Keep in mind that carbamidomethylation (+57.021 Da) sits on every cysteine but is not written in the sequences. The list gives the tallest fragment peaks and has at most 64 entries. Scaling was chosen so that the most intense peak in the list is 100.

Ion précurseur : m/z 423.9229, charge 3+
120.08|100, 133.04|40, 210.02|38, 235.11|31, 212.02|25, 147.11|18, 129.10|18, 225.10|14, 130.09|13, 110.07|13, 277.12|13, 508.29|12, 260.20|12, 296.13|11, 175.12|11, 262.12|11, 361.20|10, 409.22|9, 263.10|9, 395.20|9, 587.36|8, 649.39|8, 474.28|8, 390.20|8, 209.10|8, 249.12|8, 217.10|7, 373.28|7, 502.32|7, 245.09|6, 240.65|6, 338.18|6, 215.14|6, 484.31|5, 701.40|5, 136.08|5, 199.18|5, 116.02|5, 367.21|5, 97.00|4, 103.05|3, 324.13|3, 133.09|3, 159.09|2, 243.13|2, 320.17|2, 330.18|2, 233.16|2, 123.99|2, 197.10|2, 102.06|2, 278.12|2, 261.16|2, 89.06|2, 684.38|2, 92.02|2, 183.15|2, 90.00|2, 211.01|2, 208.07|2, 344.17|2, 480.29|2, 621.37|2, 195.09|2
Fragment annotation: 102.06 is imm(E), 110.07 is imm(H), 120.08 is imm(F), 129.10 is y1-18, 130.09 is y1-17, 147.11 is y1, 260.20 is y2, 278.12 is int. SHA-18, 296.13 is int. SHA, 320.17 is b3-18, 338.18 is b3, 373.28 is y3, 390.20 is int. LFE, 409.22 is b4, 480.29 is a5, 484.31 is y4-18, 502.32 is y4, 508.29 is b5, 621.37 is b6, 649.39 is y5
Peptide candidates: {"ISHAVLFELLK": 0.99}
Formula: C61H100N14O15
Precursor error: -1.9 ppm
Explained intensity: 43%
Cleavages seen: 8 of 10
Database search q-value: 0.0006
Organism: Xenopus laevis
Observed mass: 1268.747 Da

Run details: Taxonomy: Xenopus laevis. The study isolates L-bodies, RNA-protein condensates involved in RNA localization in Xenopus oocytes, and characterizes their proteome. Cross-linked stage II oocyte lysate was separated by size-exclusion chromatography, and void-volume fraction pools were immunoprecipitated with antibodies against an hnRNP protein or Staufen, or with control IgG, for LC-MS/MS. Sample conditions: material: oocyte lysate, cross-linked, size-exclusion void-volume fractions; time: stage II oocyte. Digestion: trypsin. MS used: Q Exactive.